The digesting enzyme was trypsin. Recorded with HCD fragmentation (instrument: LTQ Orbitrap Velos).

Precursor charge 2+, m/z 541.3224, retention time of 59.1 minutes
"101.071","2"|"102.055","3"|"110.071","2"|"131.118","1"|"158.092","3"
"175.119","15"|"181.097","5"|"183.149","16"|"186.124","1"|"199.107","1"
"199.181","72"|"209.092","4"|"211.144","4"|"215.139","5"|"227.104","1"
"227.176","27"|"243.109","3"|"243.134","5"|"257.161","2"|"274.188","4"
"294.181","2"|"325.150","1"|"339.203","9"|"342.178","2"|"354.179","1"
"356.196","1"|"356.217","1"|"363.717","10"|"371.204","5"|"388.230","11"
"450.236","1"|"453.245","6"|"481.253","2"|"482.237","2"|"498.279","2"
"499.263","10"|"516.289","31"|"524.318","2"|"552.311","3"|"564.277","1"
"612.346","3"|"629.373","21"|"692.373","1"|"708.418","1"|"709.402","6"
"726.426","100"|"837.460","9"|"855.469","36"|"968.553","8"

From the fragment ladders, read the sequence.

The precursor's neutral mass is 1080.630 Da, given m/z 541.3224 and charge 2+.

y ions, from the C-terminus, starting at water plus a proton (19.018):
y1 175.119: +156.101 = R
y2 274.188: +99.069 = V
y3 388.230: +114.042 = N
y4 516.289: +128.059 = Q
y5 629.373: +113.084 = L/I
y6 726.426: +97.053 = P
y7 855.469: +129.043 = E
y8 968.553: +113.084 = L/I
How far from the last y ion to MH+? 113.08 = L/I

Reading from the N-terminal end, the b series starts at a proton (1.007):
b2 227.176: +226.169 = tentatively L/I + L/I
b3 356.217: +129.041 = E

matched_peptide = LLEPIQNVR; calculated_mass = 1080.629 Da. Caveat: nothing in these steps tells L from I.

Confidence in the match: 99%
Fragment annotation: y1 (175.119); y2 (274.188); y3 (388.230); y4 (516.289); y5 (629.373); y6 (726.426); y6^2 (363.717); y7 (855.469); y8 (968.553); b2 (227.176); b3 (356.217); y1-17 (158.092); y2-17 (257.161); y3-17 (371.204); y4-18 (498.279); y4-17 (499.263); y5-17 (612.346); y6-17 (709.402); y7-18 (837.460); a2 (199.181); int. PI-28 (183.149); int. EP-28 (199.107); int. EP-18 (209.092); int. PI (211.144); int. LE-28 (215.139); int. EP (227.104); int. QN (243.109); int. LE (243.134); int. PIQ (339.203); int. QNV (342.178); int. PIQN (453.245); int. PIQNV (552.311); Imm-Q (101.071); Imm-E (102.055)